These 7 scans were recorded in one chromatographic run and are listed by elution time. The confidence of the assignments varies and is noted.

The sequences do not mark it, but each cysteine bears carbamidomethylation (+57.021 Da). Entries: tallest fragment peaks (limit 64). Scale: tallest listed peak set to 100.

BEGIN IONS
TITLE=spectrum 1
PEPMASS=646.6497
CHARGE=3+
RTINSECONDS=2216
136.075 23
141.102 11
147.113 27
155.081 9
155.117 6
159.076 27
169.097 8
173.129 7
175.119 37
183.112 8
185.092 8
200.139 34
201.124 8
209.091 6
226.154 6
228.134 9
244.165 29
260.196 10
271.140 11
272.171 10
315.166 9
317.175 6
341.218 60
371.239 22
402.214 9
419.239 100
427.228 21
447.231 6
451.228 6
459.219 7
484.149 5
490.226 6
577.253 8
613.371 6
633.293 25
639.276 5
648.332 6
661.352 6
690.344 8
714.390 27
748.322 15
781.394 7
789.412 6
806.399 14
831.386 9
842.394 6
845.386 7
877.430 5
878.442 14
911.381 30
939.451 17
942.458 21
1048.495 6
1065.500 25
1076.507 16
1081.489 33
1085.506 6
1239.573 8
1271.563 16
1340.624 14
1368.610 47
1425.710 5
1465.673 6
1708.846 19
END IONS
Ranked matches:
1. SAAPGETVSRPDHYEPPK: 0.90
Calculated monoisotopic mass: 1936.9279 Da; Neutral mass: 1936.927 Da
Fragment assignments:
* 341.218 = y3
* 244.165 = y2
* 159.076 = b2
* 147.113 = y1
* 136.075 = imm(Y)
* 939.451 = b10-NH3
* 806.399 = y14(2+)
* 226.154 = y2-H2O
* 1425.710 = y12
Likely also present: NISTTDASNEIK (2+, m/z 646.82): b2 228.134, y2 260.196, b3 315.166, y6 661.352, y8 877.430, y10 1065.500

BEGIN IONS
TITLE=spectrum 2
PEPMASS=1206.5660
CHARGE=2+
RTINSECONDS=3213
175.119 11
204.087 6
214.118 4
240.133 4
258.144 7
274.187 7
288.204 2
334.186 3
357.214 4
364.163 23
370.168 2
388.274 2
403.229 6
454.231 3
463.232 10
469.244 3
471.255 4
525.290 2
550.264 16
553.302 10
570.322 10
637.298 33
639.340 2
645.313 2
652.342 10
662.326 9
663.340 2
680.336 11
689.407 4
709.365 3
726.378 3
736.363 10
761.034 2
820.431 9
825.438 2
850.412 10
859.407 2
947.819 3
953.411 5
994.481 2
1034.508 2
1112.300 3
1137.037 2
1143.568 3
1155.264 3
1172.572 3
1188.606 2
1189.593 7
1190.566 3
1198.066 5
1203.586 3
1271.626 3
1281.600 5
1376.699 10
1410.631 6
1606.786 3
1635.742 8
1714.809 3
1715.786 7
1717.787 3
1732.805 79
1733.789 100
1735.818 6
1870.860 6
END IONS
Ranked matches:
1. TSGTPVHPPQESLQSSSSSDEVR: 0.90
Calculated monoisotopic mass: 2411.1201 Da; Neutral mass: 2411.117 Da
Fragment assignments:
* 1732.805 = y16
* 680.336 = b7
* 175.119 = y1
* 652.342 = a7
* 662.326 = b7-H2O
* 1635.742 = y15
* 274.187 = y2
* 1410.631 = y13
* 403.229 = y3
* 1281.600 = y12
* 953.411 = y9
* 334.186 = int PVH

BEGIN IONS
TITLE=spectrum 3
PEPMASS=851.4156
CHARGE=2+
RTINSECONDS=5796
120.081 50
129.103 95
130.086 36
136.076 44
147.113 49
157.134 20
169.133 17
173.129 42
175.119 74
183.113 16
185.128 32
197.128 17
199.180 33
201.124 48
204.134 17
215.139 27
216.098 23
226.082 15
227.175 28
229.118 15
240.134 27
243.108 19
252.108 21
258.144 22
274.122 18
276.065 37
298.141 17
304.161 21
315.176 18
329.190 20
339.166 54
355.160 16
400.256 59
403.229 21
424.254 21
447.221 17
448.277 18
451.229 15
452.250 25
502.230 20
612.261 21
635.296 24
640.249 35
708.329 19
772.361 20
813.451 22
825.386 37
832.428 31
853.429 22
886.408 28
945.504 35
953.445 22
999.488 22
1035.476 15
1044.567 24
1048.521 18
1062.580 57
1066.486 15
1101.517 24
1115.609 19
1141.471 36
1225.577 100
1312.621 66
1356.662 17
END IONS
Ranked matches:
1. DCLNHPAFGEISTLK: 0.90
Calculated monoisotopic mass: 1700.8192 Da; Neutral mass: 1700.817 Da
Fragment assignments:
* 129.103 = y1-H2O
* 1062.580 = y10
* 120.081 = imm(F)
* 147.113 = y1
* 276.065 = b2
* 130.086 = y1-NH3
* 1141.471 = b10
* 640.249 = b5
* 1044.567 = y10-H2O
* 448.277 = y4

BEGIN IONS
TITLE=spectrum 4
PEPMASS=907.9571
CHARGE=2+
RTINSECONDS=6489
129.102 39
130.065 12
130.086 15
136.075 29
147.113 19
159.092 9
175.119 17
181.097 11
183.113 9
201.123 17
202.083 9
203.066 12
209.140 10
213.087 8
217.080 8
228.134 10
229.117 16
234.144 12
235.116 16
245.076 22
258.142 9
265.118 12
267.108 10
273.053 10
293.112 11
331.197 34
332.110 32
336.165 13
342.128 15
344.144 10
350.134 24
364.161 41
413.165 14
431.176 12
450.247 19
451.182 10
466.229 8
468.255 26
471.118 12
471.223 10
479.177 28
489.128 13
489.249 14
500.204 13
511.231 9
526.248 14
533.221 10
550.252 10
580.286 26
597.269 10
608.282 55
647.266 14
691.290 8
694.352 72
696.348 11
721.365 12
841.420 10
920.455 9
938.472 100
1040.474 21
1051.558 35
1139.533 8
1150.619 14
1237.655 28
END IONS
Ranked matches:
1. FSDEVSVIPFPEHPSK: 0.90
Calculated monoisotopic mass: 1813.8887 Da; Neutral mass: 1813.900 Da
Fragment assignments:
* 938.472 = y8
* 694.352 = y6
* 608.282 = int PFPEH
* 364.161 = int PEH
* 129.102 = y1-H2O
* 1051.558 = y9
* 331.197 = y3
* 332.110 = int SDE
* 1237.655 = y11
* 479.177 = b4
* 468.255 = y4
* 350.134 = b3
* 147.113 = y1
* 450.247 = y4-H2O
* 130.086 = y1-NH3
* 647.266 = b6-H2O
* 1150.619 = y10
* 431.176 = int SDEV
* 234.144 = y2
* 344.144 = int DEV
* 451.182 = a4
* 841.420 = y7
* 471.223 = int PFPE
* 511.231 = int FPEH
* 920.455 = y8-H2O

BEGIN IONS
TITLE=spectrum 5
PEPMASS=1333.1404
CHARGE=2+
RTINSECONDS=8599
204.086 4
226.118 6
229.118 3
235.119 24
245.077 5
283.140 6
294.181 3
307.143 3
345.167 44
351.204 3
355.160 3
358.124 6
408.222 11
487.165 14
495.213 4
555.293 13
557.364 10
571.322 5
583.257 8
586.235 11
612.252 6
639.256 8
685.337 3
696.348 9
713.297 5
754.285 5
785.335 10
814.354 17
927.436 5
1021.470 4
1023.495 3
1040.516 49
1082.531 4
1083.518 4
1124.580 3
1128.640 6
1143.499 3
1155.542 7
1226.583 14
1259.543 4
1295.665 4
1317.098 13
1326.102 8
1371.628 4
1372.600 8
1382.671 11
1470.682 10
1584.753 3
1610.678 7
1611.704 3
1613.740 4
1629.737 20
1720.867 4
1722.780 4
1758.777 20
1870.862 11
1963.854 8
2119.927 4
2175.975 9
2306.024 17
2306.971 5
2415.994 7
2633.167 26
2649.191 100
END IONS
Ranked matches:
1. IGVETPGQYHIVLDSDQEEFGGFK: 0.90
Calculated monoisotopic mass: 2664.2708 Da; Neutral mass: 2664.266 Da
Fragment assignments:
* 555.293 = y5
* 408.222 = y4
* 1470.682 = y13
* 1083.518 = y19(2+)
* 1082.531 = b10
* 1371.628 = y12
* 1143.499 = y10
* 351.204 = y3
* 294.181 = y2

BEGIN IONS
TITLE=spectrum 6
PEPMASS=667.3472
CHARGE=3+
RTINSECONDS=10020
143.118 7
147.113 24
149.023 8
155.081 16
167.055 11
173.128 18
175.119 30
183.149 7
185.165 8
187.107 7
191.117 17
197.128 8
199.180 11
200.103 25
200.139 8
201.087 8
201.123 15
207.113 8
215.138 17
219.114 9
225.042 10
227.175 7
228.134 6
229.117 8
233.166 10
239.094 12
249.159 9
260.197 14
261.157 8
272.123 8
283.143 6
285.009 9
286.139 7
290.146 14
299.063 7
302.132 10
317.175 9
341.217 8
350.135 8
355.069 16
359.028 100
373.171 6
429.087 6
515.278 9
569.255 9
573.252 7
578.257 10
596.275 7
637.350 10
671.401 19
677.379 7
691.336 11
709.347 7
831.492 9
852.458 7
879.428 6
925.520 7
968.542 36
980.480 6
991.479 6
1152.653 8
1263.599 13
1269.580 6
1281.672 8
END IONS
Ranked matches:
1. GAAFSDVAEAIHEEVTILK: 0.90
Calculated monoisotopic mass: 1999.0262 Da; Neutral mass: 1999.020 Da
Fragment assignments:
* 968.542 = y8
* 200.103 = b3
* 147.113 = y1
* 260.197 = y2
* 1152.653 = y10

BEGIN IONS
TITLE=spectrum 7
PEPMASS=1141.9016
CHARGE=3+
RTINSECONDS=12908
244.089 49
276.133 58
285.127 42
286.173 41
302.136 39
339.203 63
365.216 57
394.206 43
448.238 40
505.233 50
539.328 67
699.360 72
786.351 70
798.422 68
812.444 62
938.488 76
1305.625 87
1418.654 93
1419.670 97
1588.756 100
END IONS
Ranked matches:
1. FQSAAVGALQEASEAYLVGLFEDTNLCAIHAK: 0.60
Neutral mass: 3422.683 Da
Fragment assignments:
* 1588.756 = y14
* 1418.654 = y12
* 699.360 = y6
* 539.328 = y5
* 812.444 = y7
* 276.133 = b2
* 505.233 = b5

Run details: Sample organism: Schistosoma mansoni. Sample conditions: material: male head; time: adult, 45 days after mouse infection; sex: male. enzyme=trypsin.